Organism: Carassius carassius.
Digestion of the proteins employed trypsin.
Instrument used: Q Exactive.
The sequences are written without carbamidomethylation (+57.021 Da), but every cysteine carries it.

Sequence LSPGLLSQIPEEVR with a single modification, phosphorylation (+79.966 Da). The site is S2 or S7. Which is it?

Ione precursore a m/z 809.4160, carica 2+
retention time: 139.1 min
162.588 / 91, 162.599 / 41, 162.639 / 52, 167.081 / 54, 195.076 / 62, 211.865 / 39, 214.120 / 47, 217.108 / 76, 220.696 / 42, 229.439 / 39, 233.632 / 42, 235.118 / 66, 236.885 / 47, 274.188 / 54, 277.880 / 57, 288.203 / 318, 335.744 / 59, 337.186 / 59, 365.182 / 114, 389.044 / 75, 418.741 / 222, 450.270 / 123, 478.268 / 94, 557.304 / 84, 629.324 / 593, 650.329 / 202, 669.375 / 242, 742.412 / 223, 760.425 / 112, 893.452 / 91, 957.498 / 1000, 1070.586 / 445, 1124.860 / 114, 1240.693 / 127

Modification site S2, peptide LS[Phospho]PGLLSQIPEEVR. Agreement with y12++ at 669.375, y8 at 957.498 and y9 at 1070.586 is found for S2 but not for S7.

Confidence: very high
Ion assignments: y2 at 274.188; b4-H3PO4 at 337.186; b5-H3PO4 at 450.270; y5 at 629.324; y12++ at 669.375; y6 at 742.412; prec-H3PO4++ at 760.425; y8 at 957.498; y9 at 1070.586; y11 at 1240.693